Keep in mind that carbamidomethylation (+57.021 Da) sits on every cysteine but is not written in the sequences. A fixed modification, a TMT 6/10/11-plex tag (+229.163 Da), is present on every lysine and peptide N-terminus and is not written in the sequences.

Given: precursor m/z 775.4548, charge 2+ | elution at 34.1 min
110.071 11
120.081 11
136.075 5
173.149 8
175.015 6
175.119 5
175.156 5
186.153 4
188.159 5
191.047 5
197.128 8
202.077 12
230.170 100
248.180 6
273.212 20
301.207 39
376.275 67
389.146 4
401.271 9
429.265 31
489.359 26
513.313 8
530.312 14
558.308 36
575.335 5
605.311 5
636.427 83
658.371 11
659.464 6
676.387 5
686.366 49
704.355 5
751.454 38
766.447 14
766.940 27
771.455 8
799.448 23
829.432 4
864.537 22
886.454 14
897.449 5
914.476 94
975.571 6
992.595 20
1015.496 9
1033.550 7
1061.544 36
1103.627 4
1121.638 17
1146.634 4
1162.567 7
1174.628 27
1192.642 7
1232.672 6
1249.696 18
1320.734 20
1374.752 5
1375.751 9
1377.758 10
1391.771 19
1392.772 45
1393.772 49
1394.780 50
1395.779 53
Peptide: AQEQIDFLK [confident]
Elemental formula: C65[13C]8H118N14[15N]2O20; Share of listed intensity explained: 68%; Backbone bonds with an ion: 8 of 8; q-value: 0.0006; Residues whose order the peaks leave open: none
Fragment ions: {"120.081": "imm F", "230.170": "tag ion", "273.212": "a1", "301.207": "b1", "376.275": "y1", "401.271": "a2", "429.265": "b2", "489.359": "y2", "530.312": "a3", "558.308": "b3", "636.427": "y3", "658.371": "a4", "686.366": "b4", "751.454": "y4", "766.447": "prec-H2O 2+", "766.940": "prec-NH3 2+", "771.455": "a5", "799.448": "b5", "864.537": "y5", "897.449": "b6-NH3", "914.476": "b6", "975.571": "y6-NH3", "992.595": "y6", "1033.550": "a7", "1061.544": "b7", "1103.627": "y7-H2O", "1121.638": "y7", "1146.634": "a8", "1174.628": "b8", "1232.672": "y8-NH3", "1249.696": "y8"}

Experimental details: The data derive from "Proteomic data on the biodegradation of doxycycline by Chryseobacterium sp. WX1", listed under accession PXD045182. Sample origin: Chryseobacterium sp. P567. Conditions of this sample: strain: WX1; material: cells; time: 24 h; medium: doxycycline degradation medium. Cleaved with trypsin. How were the spectra acquired? On Orbitrap Exploris 480, using HCD.